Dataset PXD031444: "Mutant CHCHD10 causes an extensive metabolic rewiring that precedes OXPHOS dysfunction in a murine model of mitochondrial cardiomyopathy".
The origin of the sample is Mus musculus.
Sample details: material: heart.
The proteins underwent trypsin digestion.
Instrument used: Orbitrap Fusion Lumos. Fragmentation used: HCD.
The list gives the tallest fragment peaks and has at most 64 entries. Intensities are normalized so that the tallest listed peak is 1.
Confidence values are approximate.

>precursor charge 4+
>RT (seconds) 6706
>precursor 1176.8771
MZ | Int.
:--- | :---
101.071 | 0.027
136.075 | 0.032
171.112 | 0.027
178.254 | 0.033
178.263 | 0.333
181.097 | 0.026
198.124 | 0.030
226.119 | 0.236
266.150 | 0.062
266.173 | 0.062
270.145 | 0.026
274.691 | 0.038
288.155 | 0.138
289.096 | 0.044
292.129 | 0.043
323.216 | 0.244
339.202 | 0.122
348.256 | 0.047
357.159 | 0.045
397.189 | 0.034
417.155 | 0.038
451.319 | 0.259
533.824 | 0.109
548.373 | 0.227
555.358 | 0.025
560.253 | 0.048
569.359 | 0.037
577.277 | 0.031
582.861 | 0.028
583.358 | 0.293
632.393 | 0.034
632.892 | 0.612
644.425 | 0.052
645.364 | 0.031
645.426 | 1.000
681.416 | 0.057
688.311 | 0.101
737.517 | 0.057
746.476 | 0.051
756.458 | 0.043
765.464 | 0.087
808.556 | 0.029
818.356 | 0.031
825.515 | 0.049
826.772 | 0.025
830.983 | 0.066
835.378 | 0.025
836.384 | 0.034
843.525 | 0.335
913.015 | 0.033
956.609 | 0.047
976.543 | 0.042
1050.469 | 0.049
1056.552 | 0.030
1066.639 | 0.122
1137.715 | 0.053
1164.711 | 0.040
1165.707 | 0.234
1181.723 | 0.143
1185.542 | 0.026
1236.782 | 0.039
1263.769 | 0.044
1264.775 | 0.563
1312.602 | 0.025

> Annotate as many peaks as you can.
[(451.319, "y_1 +K(+304.21)"), (548.373, "y_2 +P"), (274.691, "y_2 2+"), (645.426, "y_3 +P"), (323.216, "y_3 2+"), (746.476, "y_4 +T"), (843.525, "y_5 +P"), (956.609, "y_6 +L"), (1181.723, "y_8 +PQ"), (737.517, "b_1 +(+304.21)-K(+304.21)"), (808.556, "b_2 +A"), (1066.639, "b_4 +EE"), (533.824, "b_4 2+"), (1165.707, "b_5 +V"), (583.358, "b_5 2+"), (1264.775, "b_6 +V"), (632.892, "b_6 2+"), (681.416, "b_7 2+ +P"), (765.464, "b_9 2+ +PA"), (830.983, "b_10 2+ +M"), (976.543, "b_12 2+ +YQ"), (825.515, "y_5-H2O"), (1056.552, "y_16-NH3 2+"), (756.458, "b_9-H2O 2+"), (1137.715, "a_5"), (1236.782, "a_6"), (171.112, "internal-GL"), (198.124, "internal-PQ-CO"), (226.119, "internal-PQ"), (266.150, "internal-PPA"), (289.096, "internal-C(+57.02)Q"), (292.129, "internal-YQ"), (339.202, "internal-PQL"), (357.159, "internal-MPQ"), (397.189, "internal-PPAM"), (417.155, "internal-C(+57.02)QQ"), (560.253, "internal-PPAMY"), (688.311, "internal-PPAMYQ"), (101.071, "Imm-Q"), (136.075, "Imm-Y")]

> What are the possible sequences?
(+304.21)-K(+304.21)AEEVVPPAMYQFSQYVC(+57.02)QQTGLEMPQLPTPPK(+304.21) 99%

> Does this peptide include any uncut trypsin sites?
1 left uncut: after K1.

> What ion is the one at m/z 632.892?
The peak at m/z 632.892 is the ion b_6 2+, which here means the first 6 residues (KAEEVV), charge 2+.

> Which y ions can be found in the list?
y1, y2, y3, y4, y5, y6 and y8.

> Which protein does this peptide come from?
MICOS complex subunit MIC13 (Micos13, Q8R404), residues 43 to 75.